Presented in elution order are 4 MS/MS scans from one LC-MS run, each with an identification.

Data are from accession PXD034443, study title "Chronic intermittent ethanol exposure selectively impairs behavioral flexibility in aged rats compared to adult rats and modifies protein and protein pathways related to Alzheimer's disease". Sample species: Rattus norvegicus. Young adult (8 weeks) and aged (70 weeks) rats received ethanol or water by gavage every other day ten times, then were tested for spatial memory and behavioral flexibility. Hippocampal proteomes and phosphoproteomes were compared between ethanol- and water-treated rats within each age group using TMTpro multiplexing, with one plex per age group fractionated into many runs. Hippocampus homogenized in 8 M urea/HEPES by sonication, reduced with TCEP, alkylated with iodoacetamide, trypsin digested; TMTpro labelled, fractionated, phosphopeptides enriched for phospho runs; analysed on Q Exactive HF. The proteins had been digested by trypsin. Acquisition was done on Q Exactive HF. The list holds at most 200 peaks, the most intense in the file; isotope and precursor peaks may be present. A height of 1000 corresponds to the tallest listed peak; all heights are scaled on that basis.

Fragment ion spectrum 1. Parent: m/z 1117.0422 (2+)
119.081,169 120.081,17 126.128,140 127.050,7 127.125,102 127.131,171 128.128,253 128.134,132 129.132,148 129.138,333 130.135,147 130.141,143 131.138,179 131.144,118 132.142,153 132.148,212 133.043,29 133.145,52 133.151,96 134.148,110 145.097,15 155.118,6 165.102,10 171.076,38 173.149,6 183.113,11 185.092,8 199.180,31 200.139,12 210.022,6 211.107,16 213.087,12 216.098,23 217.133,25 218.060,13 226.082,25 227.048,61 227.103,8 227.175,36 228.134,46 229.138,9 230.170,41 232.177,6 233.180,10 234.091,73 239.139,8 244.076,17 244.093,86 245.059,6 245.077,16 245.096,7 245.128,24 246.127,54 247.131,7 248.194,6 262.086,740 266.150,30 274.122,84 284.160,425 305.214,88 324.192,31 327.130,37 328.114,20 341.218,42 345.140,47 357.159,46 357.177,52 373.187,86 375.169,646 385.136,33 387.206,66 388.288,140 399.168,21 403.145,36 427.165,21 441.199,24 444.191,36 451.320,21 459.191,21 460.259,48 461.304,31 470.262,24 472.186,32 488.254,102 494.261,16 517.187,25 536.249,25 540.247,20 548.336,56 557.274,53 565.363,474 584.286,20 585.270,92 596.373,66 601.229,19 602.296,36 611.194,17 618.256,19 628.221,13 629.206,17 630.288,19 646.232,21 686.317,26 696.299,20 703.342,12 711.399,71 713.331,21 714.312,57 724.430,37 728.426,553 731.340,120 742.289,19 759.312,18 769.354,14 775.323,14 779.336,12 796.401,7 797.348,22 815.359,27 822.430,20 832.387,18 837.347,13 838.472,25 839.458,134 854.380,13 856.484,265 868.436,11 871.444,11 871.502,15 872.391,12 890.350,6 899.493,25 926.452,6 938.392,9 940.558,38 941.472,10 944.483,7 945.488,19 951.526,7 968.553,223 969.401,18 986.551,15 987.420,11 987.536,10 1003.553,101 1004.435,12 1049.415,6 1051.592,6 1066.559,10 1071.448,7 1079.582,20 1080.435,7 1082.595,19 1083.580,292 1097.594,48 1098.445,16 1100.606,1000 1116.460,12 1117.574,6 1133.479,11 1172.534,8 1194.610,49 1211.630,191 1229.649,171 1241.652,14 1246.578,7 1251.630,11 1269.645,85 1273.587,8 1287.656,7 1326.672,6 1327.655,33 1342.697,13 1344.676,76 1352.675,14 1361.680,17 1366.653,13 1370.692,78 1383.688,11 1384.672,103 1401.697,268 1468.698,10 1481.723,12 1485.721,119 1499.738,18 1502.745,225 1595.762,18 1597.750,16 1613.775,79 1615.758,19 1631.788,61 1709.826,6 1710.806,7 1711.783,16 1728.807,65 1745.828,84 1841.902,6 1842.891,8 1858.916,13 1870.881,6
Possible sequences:
1) TC[Carbamidomethyl]LLNETGDEPFQYK[TMTpro]N - 99%
Calculated monoisotopic mass: 2232.0693 Da; Source protein: Glutamine synthetase (Glul, P09606); Location: 358-373
Marked peaks:
  565.363 y2 +K[TMTpro]N
  728.426 y3 +Y
  856.484 y4 +Q
  1003.553 y5 +F
  1100.606 y6 +P
  1229.649 y7 +E
  1344.676 y8 +D
  1401.697 y9 +G
  1502.745 y10 +T
  1631.788 y11 +E
  1745.828 y12 +N
  1858.916 y13 +L
  262.086 b2 +TC[Carbamidomethyl]
  375.169 b3 +L
  488.254 b4 +L
  602.296 b5 +N
  731.340 b6 +E
  832.387 b7 +T
  1004.435 b9 +GD
  1133.479 b10 +E
  548.336 y2-NH3
  711.399 y3-NH3
  838.472 y4-H2O
  839.458 y4-NH3
  1083.580 y6-NH3
  1211.630 y7-H2O
  1326.672 y8-H2O
  1327.655 y8-NH3
  1383.688 y9-H2O
  1384.672 y9-NH3
  1485.721 y10-NH3
  1613.775 y11-H2O
  1728.807 y12-NH3
  1841.902 y13-NH3
  244.076 b2-H2O
  357.159 b3-H2O
  584.286 b5-H2O
  585.270 b5-NH3
  713.331 b6-H2O
  714.312 b6-NH3
  815.359 b7-NH3
  234.091 a2
  460.259 a4
  703.342 a6
  199.180 LL-CO internal
  200.139 LN-CO internal
  216.098 NE-CO internal
  217.133 PF-CO internal
  226.082 NE-H2O internal
  227.103 EP internal
  227.175 LL internal
  228.134 LN internal
  244.093 NE internal
  245.077 DE internal
  245.128 PF internal
  246.127 C[Carbamidomethyl]L-CO internal
  274.122 C[Carbamidomethyl]L internal
  327.130 NET-H2O internal
  341.218 LLN internal
  345.140 NET internal
  357.177 LNE internal
  373.187 PFQ internal
  387.206 C[Carbamidomethyl]LL internal
  403.145 ETGD internal
  470.262 LLNE internal
  536.249 PFQY internal
  596.373 YK[TMTpro] internal
  724.430 QYK[TMTpro] internal
  871.502 FQYK[TMTpro] internal
  968.553 PFQYK[TMTpro] internal
  120.081 imm F
  133.043 imm C(cam)
  305.214 cleaved tag
  126.128 reporter
  127.125 reporter
  127.131 reporter
  128.128 reporter
  128.134 reporter
  129.132 reporter
  129.138 reporter
  130.135 reporter
  130.141 reporter
  131.138 reporter
  131.144 reporter
  132.142 reporter
  132.148 reporter
  133.145 reporter
  133.151 reporter
  134.148 reporter
  229.138 LN internal iso1
  245.096 NE internal iso1
  247.131 C[Carbamidomethyl]L-CO internal iso1
  1842.891 y13-NH3 iso1

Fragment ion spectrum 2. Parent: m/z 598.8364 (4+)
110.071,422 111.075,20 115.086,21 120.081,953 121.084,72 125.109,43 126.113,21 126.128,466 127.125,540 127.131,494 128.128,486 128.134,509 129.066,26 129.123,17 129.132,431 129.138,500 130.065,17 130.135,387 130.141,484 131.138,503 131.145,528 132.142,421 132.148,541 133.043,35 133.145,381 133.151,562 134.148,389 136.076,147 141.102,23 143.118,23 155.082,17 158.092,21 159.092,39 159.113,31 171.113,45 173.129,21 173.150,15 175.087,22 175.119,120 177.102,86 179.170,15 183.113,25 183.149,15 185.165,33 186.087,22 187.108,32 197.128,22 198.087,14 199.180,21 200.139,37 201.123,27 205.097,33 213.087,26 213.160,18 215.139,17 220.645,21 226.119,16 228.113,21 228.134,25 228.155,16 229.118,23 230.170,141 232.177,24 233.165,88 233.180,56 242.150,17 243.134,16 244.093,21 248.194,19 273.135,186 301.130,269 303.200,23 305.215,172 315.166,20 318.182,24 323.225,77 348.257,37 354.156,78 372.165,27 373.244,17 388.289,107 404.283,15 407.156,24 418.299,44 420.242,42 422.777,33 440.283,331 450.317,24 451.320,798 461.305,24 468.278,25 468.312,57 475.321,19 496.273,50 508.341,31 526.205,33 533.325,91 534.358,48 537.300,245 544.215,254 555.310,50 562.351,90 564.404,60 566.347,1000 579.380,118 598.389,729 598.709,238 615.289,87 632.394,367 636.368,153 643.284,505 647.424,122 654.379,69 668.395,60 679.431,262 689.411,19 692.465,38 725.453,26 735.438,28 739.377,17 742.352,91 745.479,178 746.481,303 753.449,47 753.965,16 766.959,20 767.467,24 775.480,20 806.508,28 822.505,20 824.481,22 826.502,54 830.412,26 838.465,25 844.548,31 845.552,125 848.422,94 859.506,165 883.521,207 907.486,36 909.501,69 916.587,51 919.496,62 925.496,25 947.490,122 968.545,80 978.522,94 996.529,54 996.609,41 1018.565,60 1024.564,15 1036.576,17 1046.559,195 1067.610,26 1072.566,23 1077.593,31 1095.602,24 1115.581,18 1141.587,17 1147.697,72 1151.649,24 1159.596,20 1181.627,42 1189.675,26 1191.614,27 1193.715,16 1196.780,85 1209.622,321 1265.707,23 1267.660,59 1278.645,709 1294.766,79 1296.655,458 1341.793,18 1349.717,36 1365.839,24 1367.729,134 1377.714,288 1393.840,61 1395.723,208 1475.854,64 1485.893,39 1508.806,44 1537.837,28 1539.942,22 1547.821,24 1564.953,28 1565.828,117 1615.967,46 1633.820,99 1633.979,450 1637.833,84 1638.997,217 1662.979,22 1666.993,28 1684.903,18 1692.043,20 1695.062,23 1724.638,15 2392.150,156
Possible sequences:
1) [TMTpro]-HYAGDVVYSVIGFIDK[TMTpro] as its M+1 isotope - 99%
Calculated monoisotopic mass: 2390.3131 Da; Source protein: Unconventional myosin-Id (Myo1d, Q63357); Location: 507-522
Marked peaks:
  451.320 y1 +K[TMTpro]
  566.347 y2 +D
  679.431 y3 +I
  826.502 y4 +F
  883.521 y5 +G
  996.609 y6 +I
  848.422 b5
  947.490 b6 +V
  1046.559 b7 +V
  1209.622 b8 +Y
  1296.655 b9 +S
  1395.723 b10 +V
  1508.806 b11 +I
  1565.828 b12 +G
  830.412 b5-H2O
  1191.614 b8-H2O
  1278.645 b9-H2O
  1377.714 b10-H2O
  1547.821 b12-H2O
  919.496 a6
  1018.565 a7
  1181.627 a8
  1367.729 a10
  1537.837 a12
  129.066 AG internal
  143.118 IG-CO internal
  159.113 SV-CO internal
  171.113 IG internal
  177.102 GF-CO internal
  185.165 VI-CO internal
  187.108 SV internal
  201.123 ID-CO internal
  205.097 GF internal
  213.160 VI internal
  229.118 ID internal
  244.093 AGD internal
  318.182 IGF internal
  407.156 YAGD internal
  110.071 imm H
  120.081 imm F
  136.076 imm Y
  305.215 cleaved tag
  126.128 reporter
  127.125 reporter
  127.131 reporter
  128.128 reporter
  128.134 reporter
  129.132 reporter
  129.138 reporter
  130.135 reporter
  130.141 reporter
  131.138 reporter
  131.145 reporter
  132.142 reporter
  132.148 reporter
  133.145 reporter
  133.151 reporter
  134.148 reporter
  111.075 imm H iso1
  121.084 imm F iso1

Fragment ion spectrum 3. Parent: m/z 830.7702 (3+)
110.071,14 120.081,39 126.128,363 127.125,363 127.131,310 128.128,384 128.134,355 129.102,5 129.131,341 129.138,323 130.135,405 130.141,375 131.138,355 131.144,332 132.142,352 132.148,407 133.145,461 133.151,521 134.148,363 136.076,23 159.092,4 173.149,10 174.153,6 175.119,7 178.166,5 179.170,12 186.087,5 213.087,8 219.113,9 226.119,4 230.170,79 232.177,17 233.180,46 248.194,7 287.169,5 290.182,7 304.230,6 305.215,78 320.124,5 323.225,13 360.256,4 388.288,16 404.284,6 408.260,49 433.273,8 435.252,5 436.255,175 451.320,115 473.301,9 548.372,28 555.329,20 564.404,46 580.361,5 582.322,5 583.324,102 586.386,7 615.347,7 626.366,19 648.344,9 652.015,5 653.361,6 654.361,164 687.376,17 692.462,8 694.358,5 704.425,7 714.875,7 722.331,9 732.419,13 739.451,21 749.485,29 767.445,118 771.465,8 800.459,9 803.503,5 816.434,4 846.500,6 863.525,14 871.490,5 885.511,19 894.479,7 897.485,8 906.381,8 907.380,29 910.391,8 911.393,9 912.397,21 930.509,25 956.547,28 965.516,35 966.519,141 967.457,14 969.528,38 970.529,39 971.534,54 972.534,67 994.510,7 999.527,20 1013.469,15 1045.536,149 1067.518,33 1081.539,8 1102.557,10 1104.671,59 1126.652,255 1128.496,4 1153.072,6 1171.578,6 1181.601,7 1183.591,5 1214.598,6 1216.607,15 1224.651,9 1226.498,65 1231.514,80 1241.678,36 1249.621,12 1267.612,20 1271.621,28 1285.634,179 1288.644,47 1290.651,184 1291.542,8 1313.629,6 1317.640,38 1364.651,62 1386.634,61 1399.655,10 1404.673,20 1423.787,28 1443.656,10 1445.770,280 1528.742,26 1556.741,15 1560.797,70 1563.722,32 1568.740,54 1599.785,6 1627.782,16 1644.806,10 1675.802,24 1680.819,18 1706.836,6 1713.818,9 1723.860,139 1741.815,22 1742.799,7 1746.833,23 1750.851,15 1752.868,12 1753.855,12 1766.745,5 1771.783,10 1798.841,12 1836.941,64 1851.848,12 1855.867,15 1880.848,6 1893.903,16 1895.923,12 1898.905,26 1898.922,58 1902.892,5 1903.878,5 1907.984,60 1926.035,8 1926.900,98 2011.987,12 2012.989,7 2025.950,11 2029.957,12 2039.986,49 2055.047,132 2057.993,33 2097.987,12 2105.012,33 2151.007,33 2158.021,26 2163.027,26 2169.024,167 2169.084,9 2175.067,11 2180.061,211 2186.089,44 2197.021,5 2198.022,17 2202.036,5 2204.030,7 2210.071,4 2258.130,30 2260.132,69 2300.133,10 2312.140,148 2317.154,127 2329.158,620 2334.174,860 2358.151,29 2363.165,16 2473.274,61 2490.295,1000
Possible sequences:
1) [TMTpro]-MFAIYDGFDGLANGQIK[TMTpro] + a sodium ion in place of a proton (+21.982 Da) (site open) - 90%
Source protein: ATP-dependent 6-phosphofructokinase, platelet type (Pfkp, P47860); Location: 443-459
Marked peaks:
  451.320 y1 +K[TMTpro]
  564.404 y2 +I
  692.462 y3 +Q
  749.485 y4 +G
  863.525 y5 +N
  1104.671 y8 +GLA
  1241.678 y9 +D[Cation:Na]
  1445.770 y11 +GF
  1560.797 y12 +D
  1723.860 y13 +Y
  1836.941 y14 +I
  1907.984 y15 +A
  2055.047 y16 +F
  436.255 b1 +[TMTpro]-M
  583.324 b2 +F
  654.361 b3 +A
  767.445 b4 +I
  930.509 b5 +Y
  1045.536 b6 +D
  1102.557 b7 +G
  1249.621 b8 +F
  1386.634 b9 +D[Cation:Na]
  1443.656 b10 +G
  1556.741 b11 +L
  1627.782 b12 +A
  1741.815 b13 +N
  1798.841 b14 +G
  1926.900 b15 +Q
  2039.986 b16 +I
  846.500 y5-NH3
  1224.651 y9-NH3
  714.875 y11-NH3++
  1706.836 y13-NH3
  408.260 a1
  555.329 a2
  626.366 a3
  739.451 a4
  1528.742 a11
  1599.785 a12
  1713.818 a13
  1898.905 a15
  2011.987 a16
  2490.295 prec
  320.124 DGF internal
  120.081 imm F
  136.076 imm Y
  305.215 cleaved tag
  126.128 reporter
  127.125 reporter
  127.131 reporter
  128.128 reporter
  128.134 reporter
  129.131 reporter
  129.138 reporter
  130.135 reporter
  130.141 reporter
  131.138 reporter
  131.144 reporter
  132.142 reporter
  132.148 reporter
  133.145 reporter
  133.151 reporter
  134.148 reporter
  2012.989 a16 iso1

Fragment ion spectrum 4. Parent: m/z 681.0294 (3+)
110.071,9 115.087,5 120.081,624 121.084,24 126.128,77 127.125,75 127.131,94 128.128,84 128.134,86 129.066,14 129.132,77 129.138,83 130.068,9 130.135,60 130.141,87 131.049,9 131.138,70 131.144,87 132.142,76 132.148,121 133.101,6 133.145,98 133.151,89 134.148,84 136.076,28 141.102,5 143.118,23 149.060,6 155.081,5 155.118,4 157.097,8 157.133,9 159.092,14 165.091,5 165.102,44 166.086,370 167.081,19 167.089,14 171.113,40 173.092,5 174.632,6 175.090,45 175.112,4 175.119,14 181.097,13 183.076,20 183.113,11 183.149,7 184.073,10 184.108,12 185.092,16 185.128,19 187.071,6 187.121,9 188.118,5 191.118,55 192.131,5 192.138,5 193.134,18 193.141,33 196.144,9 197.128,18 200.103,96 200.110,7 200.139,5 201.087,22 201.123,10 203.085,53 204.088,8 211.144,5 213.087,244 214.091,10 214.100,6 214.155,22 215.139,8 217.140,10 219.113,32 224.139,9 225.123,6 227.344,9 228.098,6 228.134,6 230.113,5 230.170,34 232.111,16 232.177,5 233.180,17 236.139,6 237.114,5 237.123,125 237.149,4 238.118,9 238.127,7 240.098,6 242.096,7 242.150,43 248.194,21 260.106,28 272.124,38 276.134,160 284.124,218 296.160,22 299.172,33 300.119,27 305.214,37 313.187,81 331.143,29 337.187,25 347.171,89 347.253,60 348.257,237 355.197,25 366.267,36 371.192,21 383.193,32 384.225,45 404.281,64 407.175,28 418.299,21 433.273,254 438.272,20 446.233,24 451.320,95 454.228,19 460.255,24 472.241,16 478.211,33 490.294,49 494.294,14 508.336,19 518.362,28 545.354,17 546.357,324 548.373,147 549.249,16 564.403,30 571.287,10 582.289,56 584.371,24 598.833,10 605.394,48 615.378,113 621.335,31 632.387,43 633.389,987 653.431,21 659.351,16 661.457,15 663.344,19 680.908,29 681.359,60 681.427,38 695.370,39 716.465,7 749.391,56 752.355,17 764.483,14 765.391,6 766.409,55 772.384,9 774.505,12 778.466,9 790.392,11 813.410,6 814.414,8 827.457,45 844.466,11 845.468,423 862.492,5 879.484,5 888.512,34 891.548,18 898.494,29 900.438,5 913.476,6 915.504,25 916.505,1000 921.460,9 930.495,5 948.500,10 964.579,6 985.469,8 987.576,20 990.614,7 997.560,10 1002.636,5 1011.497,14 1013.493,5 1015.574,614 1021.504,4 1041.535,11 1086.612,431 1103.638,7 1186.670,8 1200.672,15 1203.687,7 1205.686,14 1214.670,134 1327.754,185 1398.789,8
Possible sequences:
1) [TMTpro]-QLSPDAVAQLAFQMAF - 99%
Calculated monoisotopic mass: 2040.0675 Da; Source protein: Carnitine O-palmitoyltransferase 2, mitochondrial (Cpt2, P18886); Location: 460-475
Marked peaks:
  166.086 y1 +F
  237.123 y2 +A
  433.273 b1 +[TMTpro]-Q
  546.357 b2 +L
  633.389 b3 +S
  845.468 b5 +PD
  916.505 b6 +A
  1015.574 b7 +V
  1086.612 b8 +A
  1214.670 b9 +Q
  1327.754 b10 +L
  1398.789 b11 +A
  219.113 y2-H2O
  478.211 y4-H2O
  615.378 b3-H2O
  827.457 b5-H2O
  898.494 b6-H2O
  997.560 b7-H2O
  518.362 a2
  605.394 a3
  888.512 a6
  987.576 a7
  1186.670 a9
  143.118 AV-CO internal
  157.097 SP-CO internal
  157.133 LA-CO internal
  167.081 SP-H2O internal
  171.113 AV internal
  175.090 MA-CO internal
  183.113 LS-H2O internal
  185.092 SP internal
  185.128 LA internal
  187.071 DA internal
  200.103 AQ internal
  201.123 LS internal
  203.085 MA internal
  213.087 PD internal
  214.155 QL-CO internal
  232.111 QM-CO internal
  242.150 QL internal
  260.106 QM internal
  276.134 FQ internal
  284.124 PDA internal
  299.172 VAQ internal
  300.119 SPD internal
  313.187 AQL internal
  331.143 QMA internal
  347.171 AFQ internal
  383.193 PDAV internal
  384.225 AQLA internal
  407.175 FQM internal
  454.228 PDAVA internal
  460.255 QLAF internal
  582.289 PDAVAQ internal
  120.081 imm F
  305.214 cleaved tag
  126.128 reporter
  127.125 reporter
  127.131 reporter
  128.128 reporter
  128.134 reporter
  129.132 reporter
  129.138 reporter
  130.135 reporter
  130.141 reporter
  131.138 reporter
  131.144 reporter
  132.142 reporter
  132.148 reporter
  133.145 reporter
  133.151 reporter
  134.148 reporter
  121.084 imm F iso1
  167.089 y1 iso1
  204.088 MA internal iso1
  214.091 PD internal iso1
  238.127 y2 iso1